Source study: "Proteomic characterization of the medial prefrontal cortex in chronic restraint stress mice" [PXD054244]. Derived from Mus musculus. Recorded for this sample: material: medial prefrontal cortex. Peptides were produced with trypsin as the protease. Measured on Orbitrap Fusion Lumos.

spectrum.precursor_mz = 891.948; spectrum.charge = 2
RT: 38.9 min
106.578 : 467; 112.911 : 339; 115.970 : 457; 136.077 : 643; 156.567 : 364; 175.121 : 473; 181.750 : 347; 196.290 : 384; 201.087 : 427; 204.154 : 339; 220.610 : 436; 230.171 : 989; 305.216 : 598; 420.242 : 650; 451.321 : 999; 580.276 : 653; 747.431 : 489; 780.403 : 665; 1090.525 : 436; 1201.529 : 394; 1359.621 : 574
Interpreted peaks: y1 +K[TMTpro] (451.32) | y6 (1090.53) | b1 +[TMTpro]-D (420.24) | b2 +C[Carbamidomethyl] (580.28) | b4 +IS (780.40) | b7 +C[Carbamidomethyl]NF (1201.53) | whole tag (305.22)
Peptide matches: {"[TMTpro]-DC[Carbamidomethyl]ISC[Carbamidomethyl]NFMK[TMTpro]": 0.99}
Elemental formula: C63[13C]14H125N15[15N]4O22S3; Calculated monoisotopic mass: 1781.8760 Da; Explained intensity: 40%; Source protein: Inactive dipeptidyl peptidase 10 (Dpp10, Q6NXK7); Residues: 465-473; Species: Mus musculus; Precursor neutral mass: 1781.881 Da; Order taken from the database: C5-F7